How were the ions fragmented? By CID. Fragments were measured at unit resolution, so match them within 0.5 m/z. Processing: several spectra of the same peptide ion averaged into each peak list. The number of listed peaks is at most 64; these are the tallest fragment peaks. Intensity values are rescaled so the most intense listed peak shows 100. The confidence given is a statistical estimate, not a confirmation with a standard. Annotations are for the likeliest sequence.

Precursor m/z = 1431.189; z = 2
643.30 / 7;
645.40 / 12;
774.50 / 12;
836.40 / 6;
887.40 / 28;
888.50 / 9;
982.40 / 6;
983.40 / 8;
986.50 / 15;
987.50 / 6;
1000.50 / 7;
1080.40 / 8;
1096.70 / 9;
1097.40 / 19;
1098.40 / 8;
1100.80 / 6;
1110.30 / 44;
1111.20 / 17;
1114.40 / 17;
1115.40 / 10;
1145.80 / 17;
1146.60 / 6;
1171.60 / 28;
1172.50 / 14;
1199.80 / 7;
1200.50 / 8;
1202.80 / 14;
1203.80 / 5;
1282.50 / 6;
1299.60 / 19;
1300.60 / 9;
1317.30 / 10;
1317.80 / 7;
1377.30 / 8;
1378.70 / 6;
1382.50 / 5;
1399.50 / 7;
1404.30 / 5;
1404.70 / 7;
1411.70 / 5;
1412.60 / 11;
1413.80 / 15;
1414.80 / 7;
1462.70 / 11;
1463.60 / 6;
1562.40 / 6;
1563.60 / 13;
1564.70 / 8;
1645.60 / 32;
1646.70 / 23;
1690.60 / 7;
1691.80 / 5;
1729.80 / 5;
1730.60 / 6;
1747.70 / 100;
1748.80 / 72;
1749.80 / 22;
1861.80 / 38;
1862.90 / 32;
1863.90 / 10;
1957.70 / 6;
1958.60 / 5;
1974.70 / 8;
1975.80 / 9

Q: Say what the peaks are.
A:
645.40	y(6)
774.50	y(7)
887.40	y(8)
986.50	y(9)
1171.60	y(11)
1299.60	y(12)
1462.70	y(13)
1563.60	y(14)
1861.80	y(17)
1110.30	y(20)^2
1145.80	y(21)^2
1202.80	y(22)^2
1317.30	y(24)^2
643.30	b(6)
1000.50	b(9)
1399.50	b(13)
1690.60	b(15)
1974.70	b(18)
1282.50	y(12)-NH3
836.40	b(8)-NH3
982.40	b(9)-H2O
983.40	b(9)-NH3
1097.40	b(10)-NH3
1382.50	b(13)-NH3
1957.70	b(18)-NH3
1114.40	b(10) or y(10)
1747.70	y(16) or b(16)
888.50	y(8) M+1
987.50	y(9) M+1
1098.40	b(10)-NH3 M+1
1172.50	y(11) M+1
1300.60	y(12) M+1
1463.60	y(13) M+1
1564.70	y(14) M+1
1862.90	y(17) M+1
1958.60	b(18)-NH3 M+1
1975.80	b(18) M+1

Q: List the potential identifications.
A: DINDNAPIFNPSTYQGQVLENEVGAR
P(correct): 99%
Runners-up: none in contention

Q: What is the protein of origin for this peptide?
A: Cadherin-1 (Cdh1, Q9R0T4), residues 371 to 396.